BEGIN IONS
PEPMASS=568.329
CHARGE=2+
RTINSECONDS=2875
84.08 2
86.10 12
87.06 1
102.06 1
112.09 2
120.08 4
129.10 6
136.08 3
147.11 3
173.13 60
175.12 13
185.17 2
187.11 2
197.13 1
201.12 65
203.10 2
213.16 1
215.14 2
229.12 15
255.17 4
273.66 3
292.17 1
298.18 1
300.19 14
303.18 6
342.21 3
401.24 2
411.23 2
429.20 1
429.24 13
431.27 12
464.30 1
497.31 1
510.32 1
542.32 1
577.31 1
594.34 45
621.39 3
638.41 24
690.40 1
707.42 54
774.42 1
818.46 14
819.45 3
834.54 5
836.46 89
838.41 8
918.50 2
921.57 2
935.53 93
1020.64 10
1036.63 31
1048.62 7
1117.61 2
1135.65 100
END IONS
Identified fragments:
y1 +R 175.12
y2 +Q 303.18
y3 +K 431.27
y4 +Y 594.34
y5 +I 707.42
y6 +E 836.46
y7 +V 935.53
y8 +L 1048.62
b2 +SL 201.12
b3 +V 300.19
b4 +E 429.24
b5 +I 542.32
y4-NH3 577.31
y5-NH3 690.40
y6-H2O 818.46
y7-NH3 918.50
b4-H2O 411.23
a2 173.13
a4 401.24
prec 1135.65
int. LV-CO 185.17
int. LV 213.16
int. VE 229.12
int. YK 292.17
int. LVE 342.21
immonium K-NH3 84.08
immonium L/I 86.10
immonium E 102.06
immonium R-NH3 112.09
immonium Y 136.08
Candidate peptides: {"SLVEIYKQR": "high, 99%"}
Modifications: none; Explained intensity: 84%; Bonds covered: 8 of 8; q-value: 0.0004; Protein match: Transformation/transcription domain-associated protein (TRRAP, Q9Y4A5); Residues the ladder does not order: none

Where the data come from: Material from Homo sapiens was analysed. Tissue or cell lysis in CHAPS buffer, MHC I immunoprecipitation with W6/32 antibody beads, acid elution, C18 stage-tip peptide isolation; nanoLC-MS/MS on Orbitrap (Q Exactive HF / HF-X), positive mode, data-dependent acquisition. Conditions of this sample: extract: MHC class I immunoprecipitated peptides. These peptides were analyzed without prior protease digestion.